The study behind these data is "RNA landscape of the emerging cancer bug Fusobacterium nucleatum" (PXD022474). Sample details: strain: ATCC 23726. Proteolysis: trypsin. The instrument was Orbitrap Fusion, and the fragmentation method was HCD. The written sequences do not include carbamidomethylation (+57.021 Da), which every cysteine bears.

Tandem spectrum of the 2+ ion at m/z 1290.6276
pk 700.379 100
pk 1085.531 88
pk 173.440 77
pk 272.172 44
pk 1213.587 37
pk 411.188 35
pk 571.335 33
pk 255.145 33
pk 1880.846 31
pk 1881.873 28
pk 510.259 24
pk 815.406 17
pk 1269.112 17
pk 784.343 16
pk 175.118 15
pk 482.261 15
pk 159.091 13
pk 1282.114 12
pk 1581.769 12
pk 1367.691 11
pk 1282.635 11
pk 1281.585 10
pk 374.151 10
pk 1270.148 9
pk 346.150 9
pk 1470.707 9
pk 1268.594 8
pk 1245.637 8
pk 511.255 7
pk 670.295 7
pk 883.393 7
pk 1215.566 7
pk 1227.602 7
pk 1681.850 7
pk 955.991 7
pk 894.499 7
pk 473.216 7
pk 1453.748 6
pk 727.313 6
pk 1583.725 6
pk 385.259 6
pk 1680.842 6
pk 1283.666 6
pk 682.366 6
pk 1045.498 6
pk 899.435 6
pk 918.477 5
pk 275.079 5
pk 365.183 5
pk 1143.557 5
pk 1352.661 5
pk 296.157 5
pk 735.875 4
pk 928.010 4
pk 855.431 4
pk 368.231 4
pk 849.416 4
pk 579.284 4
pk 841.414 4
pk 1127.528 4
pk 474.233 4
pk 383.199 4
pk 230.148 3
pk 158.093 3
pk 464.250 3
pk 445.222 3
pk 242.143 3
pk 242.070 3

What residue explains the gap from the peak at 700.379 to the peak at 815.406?
That is a gap of 115.027, so it matches aspartate (D) (residue mass 115.027).

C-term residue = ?
Arginine, R.

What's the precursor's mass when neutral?
The neutral mass is 2579.241 Da, from (m/z − 1.00728) × 2.

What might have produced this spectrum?
* [-17.0265]-QLADVCGGVVGATRPATEDEWIPR	99%

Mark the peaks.
158.093: y1-NH3; 159.091: imm. W; 175.118: y1; 255.145: y2-NH3; 272.172: y2; 275.079: internal CGG; 296.157: b3; 368.231: y3-NH3; 374.151: internal VCGG; 385.259: y3; 411.188: b4; 482.261: a5; 510.259: b5; 571.335: y4; 670.295: b6; 682.366: y5-H2O; 700.379: y5; 727.313: b7; 735.875: y12²⁺; 784.343: b8; 815.406: y6; 883.393: b9; 918.477: y17-H2O²⁺; 955.991: y18²⁺; 1045.498: y8; 1085.531: y20²⁺; 1213.587: y10; 1282.114: prec-NH3²⁺; 1352.661: y11-NH3; 1367.691: b14; 1470.707: y12; 1581.769: y14-NH3; 1680.842: y15-NH3; 1681.850: y15-NH3 iso1; 1880.846: b19

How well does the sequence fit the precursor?
We calculate m/z 1290.6292, so the error is -1.2 ppm.

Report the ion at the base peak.
m/z 700.379 is identified as y5, representing the last 5 residues (EWIPR), charge 1+.